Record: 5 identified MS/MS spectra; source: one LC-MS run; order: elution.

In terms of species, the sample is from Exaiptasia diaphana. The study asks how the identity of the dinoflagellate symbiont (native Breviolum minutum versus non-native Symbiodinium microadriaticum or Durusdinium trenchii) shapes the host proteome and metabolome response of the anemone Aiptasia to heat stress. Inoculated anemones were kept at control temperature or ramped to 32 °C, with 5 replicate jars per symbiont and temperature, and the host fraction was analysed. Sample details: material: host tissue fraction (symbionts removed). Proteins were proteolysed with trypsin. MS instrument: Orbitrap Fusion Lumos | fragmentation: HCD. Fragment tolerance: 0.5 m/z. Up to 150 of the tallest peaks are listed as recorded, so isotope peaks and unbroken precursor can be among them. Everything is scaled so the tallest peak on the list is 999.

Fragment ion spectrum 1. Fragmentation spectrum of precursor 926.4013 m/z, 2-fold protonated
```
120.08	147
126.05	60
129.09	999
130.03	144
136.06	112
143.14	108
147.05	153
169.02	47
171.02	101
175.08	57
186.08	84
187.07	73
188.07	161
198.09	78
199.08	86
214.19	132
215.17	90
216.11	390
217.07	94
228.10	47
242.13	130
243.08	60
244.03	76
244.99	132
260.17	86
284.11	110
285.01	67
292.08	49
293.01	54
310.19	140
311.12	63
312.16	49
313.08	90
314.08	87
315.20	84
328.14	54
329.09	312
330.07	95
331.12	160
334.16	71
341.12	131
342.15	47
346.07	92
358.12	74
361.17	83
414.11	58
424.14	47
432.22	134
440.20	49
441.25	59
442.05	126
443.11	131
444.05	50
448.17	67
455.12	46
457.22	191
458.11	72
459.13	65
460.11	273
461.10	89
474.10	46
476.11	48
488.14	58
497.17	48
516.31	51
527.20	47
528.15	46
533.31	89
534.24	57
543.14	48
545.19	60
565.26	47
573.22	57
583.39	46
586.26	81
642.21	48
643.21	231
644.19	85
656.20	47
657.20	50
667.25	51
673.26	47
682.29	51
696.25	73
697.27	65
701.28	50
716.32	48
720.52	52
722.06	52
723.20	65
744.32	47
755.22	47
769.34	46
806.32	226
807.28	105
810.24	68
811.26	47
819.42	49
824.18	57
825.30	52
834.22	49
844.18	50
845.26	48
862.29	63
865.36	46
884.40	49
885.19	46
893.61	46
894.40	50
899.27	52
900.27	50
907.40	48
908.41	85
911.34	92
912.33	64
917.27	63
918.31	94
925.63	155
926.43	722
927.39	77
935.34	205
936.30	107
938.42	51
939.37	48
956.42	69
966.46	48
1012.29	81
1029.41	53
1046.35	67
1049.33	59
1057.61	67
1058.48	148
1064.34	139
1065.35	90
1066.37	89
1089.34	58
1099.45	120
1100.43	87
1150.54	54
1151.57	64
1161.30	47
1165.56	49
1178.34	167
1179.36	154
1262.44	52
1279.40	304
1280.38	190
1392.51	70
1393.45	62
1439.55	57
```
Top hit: NTDEITNEEYGEFYK
Confidence: 0.99
Chemical formula: C81H114N18O32
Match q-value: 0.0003
Observed mass: 1850.788 Da
Peak labels:
120.08: imm(F)
129.09: y1-H2O
136.06: imm(Y)
147.05: y1
188.07: a2
198.09: b2-H2O
199.08: b2-NH3
216.11: b2
292.08: y2-H2O
310.19: y2
313.08: b3-H2O
331.12: b3
440.20: y3-NH3
442.05: b4-H2O
443.11: b4-NH3
444.05: b4-NH3 13C
457.22: y3
458.11: y3 13C
460.11: b4
461.10: b4 13C
545.19: a5
573.22: b5
586.26: y4
643.21: y5
644.19: y5 13C
656.20: b6-H2O
657.20: b6-NH3
806.32: y6
807.28: y6 13C
899.27: b8-H2O
935.34: y7
936.30: y7 13C
1029.41: b9-NH3
1064.34: y8
1065.35: y8 13C
1178.34: y9
1179.36: y9 13C
1262.44: y10-NH3
1279.40: y10
1280.38: y10 13C
1392.51: y11
1393.45: y11 13C

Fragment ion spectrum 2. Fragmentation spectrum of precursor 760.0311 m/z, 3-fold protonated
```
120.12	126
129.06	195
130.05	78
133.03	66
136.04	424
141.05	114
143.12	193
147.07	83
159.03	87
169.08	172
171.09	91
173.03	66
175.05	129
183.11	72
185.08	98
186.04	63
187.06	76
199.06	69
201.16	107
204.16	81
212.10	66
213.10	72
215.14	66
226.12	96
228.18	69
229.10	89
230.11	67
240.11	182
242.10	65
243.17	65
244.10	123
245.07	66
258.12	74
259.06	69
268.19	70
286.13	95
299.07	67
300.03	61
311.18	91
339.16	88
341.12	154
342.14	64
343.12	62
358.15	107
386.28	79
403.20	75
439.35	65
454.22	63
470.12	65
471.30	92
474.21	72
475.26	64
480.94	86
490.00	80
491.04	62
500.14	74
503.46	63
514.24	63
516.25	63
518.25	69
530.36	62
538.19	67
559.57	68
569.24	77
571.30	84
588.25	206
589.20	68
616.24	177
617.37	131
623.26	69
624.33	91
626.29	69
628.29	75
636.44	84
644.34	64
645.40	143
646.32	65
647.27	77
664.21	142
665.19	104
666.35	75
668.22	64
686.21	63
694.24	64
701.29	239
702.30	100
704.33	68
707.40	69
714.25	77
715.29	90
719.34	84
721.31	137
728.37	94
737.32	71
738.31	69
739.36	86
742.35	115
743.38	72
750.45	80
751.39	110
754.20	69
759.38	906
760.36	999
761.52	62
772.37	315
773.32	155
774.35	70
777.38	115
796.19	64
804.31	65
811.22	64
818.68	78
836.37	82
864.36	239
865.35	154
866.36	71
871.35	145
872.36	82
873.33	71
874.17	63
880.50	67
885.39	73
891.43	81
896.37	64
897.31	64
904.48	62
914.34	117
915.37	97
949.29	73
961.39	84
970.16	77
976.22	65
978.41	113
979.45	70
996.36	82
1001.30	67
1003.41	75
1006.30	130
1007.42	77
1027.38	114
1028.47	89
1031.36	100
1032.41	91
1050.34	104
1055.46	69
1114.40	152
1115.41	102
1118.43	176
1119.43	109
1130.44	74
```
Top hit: SREYQLNDSASYYLNALDR
Confidence: 0.99
Chemical formula: C98H148N28O35
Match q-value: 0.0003
Observed mass: 2277.071 Da
Peak labels:
136.04: imm(Y)
175.05: y1
244.10: b2
403.20: y3
474.21: y4
588.25: y5
589.20: y5 13C
626.29: b11++
664.21: b5
694.24: y12++
701.29: y6
702.30: y6 13C
751.39: y13++
777.38: b6
864.36: y7
865.35: y7 13C
891.43: b7
1006.30: b8
1007.42: b8 13C
1027.38: y8
1028.47: y8 13C
1114.40: y9
1115.41: y9 13C

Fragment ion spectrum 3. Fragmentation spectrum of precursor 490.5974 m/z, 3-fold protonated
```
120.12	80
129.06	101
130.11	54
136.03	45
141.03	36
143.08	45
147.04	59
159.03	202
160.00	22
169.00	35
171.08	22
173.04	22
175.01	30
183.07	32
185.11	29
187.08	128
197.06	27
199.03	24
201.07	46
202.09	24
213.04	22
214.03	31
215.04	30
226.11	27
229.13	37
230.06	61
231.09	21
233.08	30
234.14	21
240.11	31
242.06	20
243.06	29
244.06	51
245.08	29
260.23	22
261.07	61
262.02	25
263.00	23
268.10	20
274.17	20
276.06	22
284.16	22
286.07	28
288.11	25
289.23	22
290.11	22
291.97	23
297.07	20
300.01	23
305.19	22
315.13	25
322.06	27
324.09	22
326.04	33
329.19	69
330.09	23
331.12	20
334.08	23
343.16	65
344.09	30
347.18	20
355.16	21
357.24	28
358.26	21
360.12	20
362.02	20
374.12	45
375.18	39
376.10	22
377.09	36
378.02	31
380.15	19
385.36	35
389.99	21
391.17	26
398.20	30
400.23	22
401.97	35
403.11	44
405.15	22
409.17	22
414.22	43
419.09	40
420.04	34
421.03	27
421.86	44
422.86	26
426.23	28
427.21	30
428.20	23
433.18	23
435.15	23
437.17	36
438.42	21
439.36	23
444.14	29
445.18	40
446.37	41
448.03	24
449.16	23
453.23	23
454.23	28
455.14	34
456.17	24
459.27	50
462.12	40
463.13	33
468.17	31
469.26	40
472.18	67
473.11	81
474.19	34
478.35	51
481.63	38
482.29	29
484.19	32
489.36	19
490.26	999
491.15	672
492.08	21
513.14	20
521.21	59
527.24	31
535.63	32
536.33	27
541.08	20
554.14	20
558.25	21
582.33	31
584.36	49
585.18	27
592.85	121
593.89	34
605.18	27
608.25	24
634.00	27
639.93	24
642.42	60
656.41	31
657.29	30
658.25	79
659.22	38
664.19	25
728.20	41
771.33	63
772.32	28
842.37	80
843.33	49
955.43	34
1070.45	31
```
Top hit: DAVNDLALHFLNK
Confidence: 0.99
Chemical formula: C66H104N18O20
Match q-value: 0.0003
Observed mass: 1468.770 Da
Peak labels:
120.12: imm(F)
129.06: y1-H2O
147.04: y1
159.03: a2
169.00: b2-H2O
187.08: b2
243.06: y2-H2O
261.07: y2
286.07: b3
374.12: y3
421.86: y7++
478.35: y8++
521.21: y4
592.85: y10++
605.18: b11++
642.42: y11++
658.25: y5
659.22: y5 13C
771.33: y6
772.32: y6 13C
842.37: y7
843.33: y7 13C
955.43: y8
1070.45: y9

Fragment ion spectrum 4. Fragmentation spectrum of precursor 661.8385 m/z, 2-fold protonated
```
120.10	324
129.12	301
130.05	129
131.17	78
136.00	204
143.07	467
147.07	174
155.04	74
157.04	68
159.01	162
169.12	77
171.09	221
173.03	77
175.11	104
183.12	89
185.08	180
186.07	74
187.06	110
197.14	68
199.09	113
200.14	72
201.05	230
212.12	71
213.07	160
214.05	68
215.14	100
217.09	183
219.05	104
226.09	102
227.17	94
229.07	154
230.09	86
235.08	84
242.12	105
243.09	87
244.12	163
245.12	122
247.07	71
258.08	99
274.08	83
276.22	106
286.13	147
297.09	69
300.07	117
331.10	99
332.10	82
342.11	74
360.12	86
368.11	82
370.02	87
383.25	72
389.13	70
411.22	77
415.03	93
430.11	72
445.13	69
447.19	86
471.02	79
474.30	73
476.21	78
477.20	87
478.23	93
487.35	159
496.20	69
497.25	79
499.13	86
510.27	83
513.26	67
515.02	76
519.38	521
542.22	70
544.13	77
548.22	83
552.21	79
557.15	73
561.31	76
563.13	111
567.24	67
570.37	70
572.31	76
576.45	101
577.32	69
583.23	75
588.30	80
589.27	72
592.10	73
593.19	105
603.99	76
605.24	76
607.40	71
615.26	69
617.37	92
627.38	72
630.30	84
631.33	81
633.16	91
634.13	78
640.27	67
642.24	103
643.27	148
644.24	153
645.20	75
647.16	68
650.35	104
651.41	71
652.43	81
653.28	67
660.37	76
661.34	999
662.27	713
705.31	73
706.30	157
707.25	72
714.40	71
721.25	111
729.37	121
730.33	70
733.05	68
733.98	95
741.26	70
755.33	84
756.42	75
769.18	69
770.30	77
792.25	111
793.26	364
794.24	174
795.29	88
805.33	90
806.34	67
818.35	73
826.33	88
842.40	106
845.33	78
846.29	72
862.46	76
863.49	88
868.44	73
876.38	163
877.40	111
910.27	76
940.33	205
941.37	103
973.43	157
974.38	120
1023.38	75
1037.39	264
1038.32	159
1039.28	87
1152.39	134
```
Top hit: GIDPFSLDM(ox)LAK
Confidence: 0.99
Chemical formula: C59H95N13O19S
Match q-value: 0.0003
Observed mass: 1321.662 Da
Peak labels:
120.10: imm(F)
129.12: y1-H2O
143.07: a2
147.07: y1
171.09: b2
258.08: a3
286.13: b3
331.10: y3
383.25: b4
478.23: y4
519.38: y9++
593.19: y5
706.30: y6
707.25: y6 13C
793.26: y7
794.24: y7 13C
845.33: b8
940.33: y8
941.37: y8 13C
1037.39: y9
1038.32: y9 13C
1152.39: y10

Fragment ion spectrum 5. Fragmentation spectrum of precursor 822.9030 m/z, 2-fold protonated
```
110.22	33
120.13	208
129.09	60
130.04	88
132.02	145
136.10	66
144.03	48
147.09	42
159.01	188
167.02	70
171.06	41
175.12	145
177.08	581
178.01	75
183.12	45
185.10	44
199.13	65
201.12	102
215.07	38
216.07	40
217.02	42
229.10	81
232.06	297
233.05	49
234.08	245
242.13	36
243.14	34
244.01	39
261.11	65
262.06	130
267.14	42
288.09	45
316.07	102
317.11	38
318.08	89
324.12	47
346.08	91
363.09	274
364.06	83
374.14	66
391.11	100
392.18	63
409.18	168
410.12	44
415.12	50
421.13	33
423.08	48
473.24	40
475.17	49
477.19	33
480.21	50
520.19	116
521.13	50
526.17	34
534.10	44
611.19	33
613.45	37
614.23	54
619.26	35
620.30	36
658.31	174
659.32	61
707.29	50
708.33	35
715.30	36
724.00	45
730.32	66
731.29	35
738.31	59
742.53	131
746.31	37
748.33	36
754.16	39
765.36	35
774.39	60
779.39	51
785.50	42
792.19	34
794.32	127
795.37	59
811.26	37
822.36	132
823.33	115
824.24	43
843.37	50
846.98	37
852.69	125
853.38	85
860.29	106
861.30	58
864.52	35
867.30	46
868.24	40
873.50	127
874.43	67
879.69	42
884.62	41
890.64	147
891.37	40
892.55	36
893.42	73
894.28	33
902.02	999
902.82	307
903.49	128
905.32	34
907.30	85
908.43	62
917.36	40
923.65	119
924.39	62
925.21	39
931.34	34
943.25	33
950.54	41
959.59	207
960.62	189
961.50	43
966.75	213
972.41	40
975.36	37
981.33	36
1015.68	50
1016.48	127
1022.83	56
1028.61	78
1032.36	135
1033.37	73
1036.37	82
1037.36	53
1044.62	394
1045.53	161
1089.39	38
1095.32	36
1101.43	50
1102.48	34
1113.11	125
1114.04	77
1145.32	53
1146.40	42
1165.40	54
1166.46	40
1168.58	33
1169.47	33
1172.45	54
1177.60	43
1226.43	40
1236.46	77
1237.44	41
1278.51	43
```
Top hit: NFFAEEISSM(ox)VLNK
Confidence: 0.90
Chemical formula: C73H113N17O24S
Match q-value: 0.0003
Observed mass: 1643.791 Da
Peak labels:
120.13: imm(F)
129.09: y1-H2O
130.04: y1-NH3
147.09: y1
234.08: a2
261.11: y2
262.06: b2
374.14: y3
391.11: b3-H2O
409.18: b3
410.12: b3 13C
473.24: y4
480.21: b4
620.30: y5
707.29: y6
738.31: b6
794.32: y7
795.37: y7 13C
907.30: y8
908.43: y8 13C
1036.37: y9
1037.36: y9 13C
1172.45: b10